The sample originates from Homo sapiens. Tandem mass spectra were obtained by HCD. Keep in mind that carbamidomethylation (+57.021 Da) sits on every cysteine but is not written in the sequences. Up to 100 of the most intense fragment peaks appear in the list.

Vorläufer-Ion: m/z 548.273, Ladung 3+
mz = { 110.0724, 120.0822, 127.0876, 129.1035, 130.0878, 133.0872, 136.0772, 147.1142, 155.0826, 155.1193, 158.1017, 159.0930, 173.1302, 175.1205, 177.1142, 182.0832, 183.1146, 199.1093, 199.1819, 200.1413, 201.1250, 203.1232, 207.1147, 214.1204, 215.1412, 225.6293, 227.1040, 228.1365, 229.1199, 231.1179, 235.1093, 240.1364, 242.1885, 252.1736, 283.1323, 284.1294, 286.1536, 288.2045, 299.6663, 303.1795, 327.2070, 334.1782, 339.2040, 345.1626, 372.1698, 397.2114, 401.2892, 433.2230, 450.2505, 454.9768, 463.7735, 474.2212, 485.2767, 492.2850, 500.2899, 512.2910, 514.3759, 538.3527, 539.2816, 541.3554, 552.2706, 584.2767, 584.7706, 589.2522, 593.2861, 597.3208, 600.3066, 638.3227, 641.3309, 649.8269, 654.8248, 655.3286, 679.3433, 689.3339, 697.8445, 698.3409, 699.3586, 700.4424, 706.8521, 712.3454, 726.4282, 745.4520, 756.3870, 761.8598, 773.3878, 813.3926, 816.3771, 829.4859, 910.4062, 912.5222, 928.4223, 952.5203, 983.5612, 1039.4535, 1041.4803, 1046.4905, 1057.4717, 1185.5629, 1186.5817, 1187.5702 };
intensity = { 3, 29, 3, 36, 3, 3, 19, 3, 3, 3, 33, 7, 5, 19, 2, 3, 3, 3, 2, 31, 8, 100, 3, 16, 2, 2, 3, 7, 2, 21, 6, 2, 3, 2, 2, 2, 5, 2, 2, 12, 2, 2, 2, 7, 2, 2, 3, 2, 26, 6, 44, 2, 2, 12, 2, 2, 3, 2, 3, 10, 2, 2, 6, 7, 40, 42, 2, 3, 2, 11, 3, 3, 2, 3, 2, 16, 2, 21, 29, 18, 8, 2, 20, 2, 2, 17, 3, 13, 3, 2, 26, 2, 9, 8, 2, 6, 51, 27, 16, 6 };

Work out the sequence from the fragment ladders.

Precursor m/z 548.273 at 3+ works out to 1641.797 Da neutral mass.

We read the y series from the C-terminus, starting from water plus a proton (19.018):
y1 175.1205: +156.1027 = R
y2 303.1795: +128.0590 = Q
y3 450.2505: +147.0710 = F
y4 597.3208: +147.0703 = F
y5 712.3454: +115.0246 = D
y6 813.3926: +101.0472 = T
y7 928.4223: +115.0297 = D
y8 1057.4717: +129.0494 = E
y9 1185.5629: +128.0912 = K
Gap between the last y ion and the whole peptide (MH+): 457.24 = an unassigned stretch

b-ion series, N-terminus onward, starting at 1.007 (a proton):
b2 231.1179: +230.1106 = tentatively M + V, order unknown
b3 345.1626: +114.0447 = N
b ion 1046.4905: +701.3279 = an unassigned stretch

b 345.1626 plus y 1185.5629 differs from the neutral mass plus two protons by 113.09 = L/I

Sequence with mass gaps: (230.1106 Da)NLKEDTDFFQR. Each L may be isoleucine.

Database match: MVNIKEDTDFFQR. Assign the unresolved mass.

MV weighs 230.109, for the gap of 230.1106.
Calculated mass 1641.782 Da; observed 1641.797 Da.

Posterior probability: 0.99
Peak annotations: a2+ = 203.1232 | y8+ = 1057.4717 | y4+ = 597.3208 | y9++ = 593.2861 | NI-CO internal = 200.1413 | y11++ = 706.8521 | imm F = 120.0822 | y9+ = 1185.5629 | y7+ = 928.4223 | y3+ = 450.2505 | b2+ = 231.1179 | y12++ = 756.3870 | y1+ = 175.1205 | y5+ = 712.3454 | y6+ = 813.3926 | y11-NH3++ = 698.3409 | VN internal = 214.1204 | y2+ = 303.1795 | y10++ = 649.8269 | y8-H2O+ = 1039.4535 | b3+ = 345.1626 | NI internal = 228.1365 | y9-NH3++ = 584.7706 | b9+ = 1046.4905 | y2-NH3+ = 286.1536 | IK internal = 242.1885 | y7-H2O+ = 910.4062 | NIKE internal = 485.2767 | y3-NH3+ = 433.2230 | y11-H2O++ = 697.8445 | y3++ = 225.6293 | VNI internal = 327.2070 | y9-H2O++ = 584.2767 | KEDT internal = 474.2212